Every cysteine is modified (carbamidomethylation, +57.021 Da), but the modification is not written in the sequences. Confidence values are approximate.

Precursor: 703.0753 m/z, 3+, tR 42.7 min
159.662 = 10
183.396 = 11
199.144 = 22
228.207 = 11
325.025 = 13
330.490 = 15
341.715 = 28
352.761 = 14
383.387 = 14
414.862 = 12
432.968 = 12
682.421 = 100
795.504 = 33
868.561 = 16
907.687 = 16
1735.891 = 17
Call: VVVTKETVQDNVLPTIVPR - weak
Measured neutral mass: 2106.204 Da
Assigned peaks:
682.421  y6
795.504  y7
341.715  y6^2+
199.144  b2

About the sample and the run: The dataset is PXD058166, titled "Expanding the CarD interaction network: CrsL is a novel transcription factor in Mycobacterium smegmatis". The sample originates from Mycolicibacterium smegmatis. Conditions of this sample: material: cells; genotype: wild type (untagged); time: stationary phase (24 h); medium: Middlebrook 7H9 with 0.2% glycerol and 0.05% Tween 80; extract: anti-FLAG immunoprecipitation eluate. The proteins had been digested by trypsin. How were the spectra acquired? On Orbitrap Fusion Lumos, using HCD.